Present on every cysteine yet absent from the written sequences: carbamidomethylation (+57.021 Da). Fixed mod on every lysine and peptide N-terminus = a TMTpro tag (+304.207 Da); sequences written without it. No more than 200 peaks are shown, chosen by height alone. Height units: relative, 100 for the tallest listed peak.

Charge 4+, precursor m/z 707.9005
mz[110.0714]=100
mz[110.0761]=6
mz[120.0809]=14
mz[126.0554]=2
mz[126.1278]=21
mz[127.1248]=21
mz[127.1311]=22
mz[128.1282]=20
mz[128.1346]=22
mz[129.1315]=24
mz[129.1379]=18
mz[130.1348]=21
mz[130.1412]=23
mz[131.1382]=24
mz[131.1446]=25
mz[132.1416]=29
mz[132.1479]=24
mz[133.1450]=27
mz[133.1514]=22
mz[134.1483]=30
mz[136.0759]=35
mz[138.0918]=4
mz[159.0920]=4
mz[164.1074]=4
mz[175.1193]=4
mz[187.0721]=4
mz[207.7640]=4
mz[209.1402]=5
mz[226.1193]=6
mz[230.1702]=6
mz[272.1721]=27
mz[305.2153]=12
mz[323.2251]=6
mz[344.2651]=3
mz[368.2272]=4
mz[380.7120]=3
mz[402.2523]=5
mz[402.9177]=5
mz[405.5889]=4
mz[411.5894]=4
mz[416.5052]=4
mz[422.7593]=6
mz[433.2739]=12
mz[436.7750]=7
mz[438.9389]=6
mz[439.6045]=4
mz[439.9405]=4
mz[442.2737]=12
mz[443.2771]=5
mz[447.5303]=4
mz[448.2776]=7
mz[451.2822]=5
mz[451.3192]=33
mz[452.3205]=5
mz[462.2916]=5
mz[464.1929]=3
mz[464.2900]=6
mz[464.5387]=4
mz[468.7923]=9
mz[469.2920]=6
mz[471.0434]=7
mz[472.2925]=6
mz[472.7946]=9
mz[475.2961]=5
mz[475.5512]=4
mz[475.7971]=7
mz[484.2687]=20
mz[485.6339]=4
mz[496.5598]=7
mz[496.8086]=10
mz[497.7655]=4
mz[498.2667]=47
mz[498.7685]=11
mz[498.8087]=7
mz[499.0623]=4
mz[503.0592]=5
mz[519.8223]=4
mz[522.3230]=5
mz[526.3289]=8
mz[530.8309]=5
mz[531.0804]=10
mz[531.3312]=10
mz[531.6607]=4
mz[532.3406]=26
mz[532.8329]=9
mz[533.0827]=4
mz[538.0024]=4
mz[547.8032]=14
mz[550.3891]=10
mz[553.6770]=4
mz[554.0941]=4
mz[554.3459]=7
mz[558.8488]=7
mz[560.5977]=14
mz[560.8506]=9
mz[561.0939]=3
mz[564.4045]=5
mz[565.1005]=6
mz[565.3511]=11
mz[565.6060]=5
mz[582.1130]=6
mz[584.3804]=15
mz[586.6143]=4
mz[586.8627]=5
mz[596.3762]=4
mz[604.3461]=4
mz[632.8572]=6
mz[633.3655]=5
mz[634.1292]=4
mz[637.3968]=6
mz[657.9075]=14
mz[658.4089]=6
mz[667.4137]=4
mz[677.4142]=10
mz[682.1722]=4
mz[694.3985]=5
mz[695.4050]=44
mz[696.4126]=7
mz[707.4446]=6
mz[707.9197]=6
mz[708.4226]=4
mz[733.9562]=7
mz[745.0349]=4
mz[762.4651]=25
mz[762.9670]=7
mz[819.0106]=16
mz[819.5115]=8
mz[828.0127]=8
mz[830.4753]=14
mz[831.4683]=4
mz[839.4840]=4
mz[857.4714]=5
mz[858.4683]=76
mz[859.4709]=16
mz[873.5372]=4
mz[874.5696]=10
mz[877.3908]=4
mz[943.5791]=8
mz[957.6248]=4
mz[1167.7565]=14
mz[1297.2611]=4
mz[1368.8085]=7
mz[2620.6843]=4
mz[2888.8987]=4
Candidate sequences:
1) QVYYHVLGLGEPLALKS[Phospho]PR	99%
Modified residues: phosphorylation on S17 | Monoisotopic mass: 2827.5647 Da | Mass error: +2.9 ppm | Explained intensity: 62% | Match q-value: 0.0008 | From protein: Nurim (NRM, Q8IXM6) | Position in protein: 169-187 | Taxon: Homo sapiens | Measured neutral mass: 2827.573 Da | Residues the ladder does not order: L9-S17
Assigned peaks:
- 175.1193: y1
- 272.1721: y2
- 433.2739: b1
- 532.3406: b2
- 695.4050: b3
- 858.4683: b4
- 498.2667: b5++
- 547.8032: b6++
- 604.3461: b7++
- 632.8572: b8++
- 484.2687: y5-NH3++
- 957.6248: y6-H3PO4
- 1167.7565: y8-H3PO4
- 584.3804: y8-H3PO4++
- 677.4142: y10-H3PO4++
- 733.9562: y11-H3PO4++
- 762.4651: y12-H3PO4++
- 819.0106: y13-H3PO4++
- 667.4137: a3
- 830.4753: a4
- 187.0721: internal GE
- 464.1929: internal YYH
- 110.0714: imm H
- 136.0759: imm Y
- 305.2153: tag ion
- 126.1278: reporter
- 127.1248: reporter
- 127.1311: reporter
- 128.1282: reporter
- 128.1346: reporter
- 129.1315: reporter
- 129.1379: reporter
- 130.1348: reporter
- 130.1412: reporter
- 131.1382: reporter
- 131.1446: reporter
- 132.1416: reporter
- 132.1479: reporter
- 133.1450: reporter
- 133.1514: reporter
- 134.1483: reporter
- 498.7685: b5++ 13C
- 696.4126: b3 13C
- 762.9670: y12-H3PO4++ 13C
- 819.5115: y13-H3PO4++ 13C
- 859.4709: b4 13C

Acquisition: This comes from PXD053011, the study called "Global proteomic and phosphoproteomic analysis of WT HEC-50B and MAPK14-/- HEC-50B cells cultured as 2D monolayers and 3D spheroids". Sampled organism(s): Homo sapiens. Experimental condition: strain: HEC-50B; material: cells; time: 12 days culture; extract: phosphopeptides (Fe-NTA enrichment); mixed conditions: wild type and MAPK14 knockout, 2D monolayer and 3D spheroid; fraction: 3. Peptides were produced with trypsin as the protease. Note that the data were acquired on Orbitrap Exploris 480 with HCD fragmentation.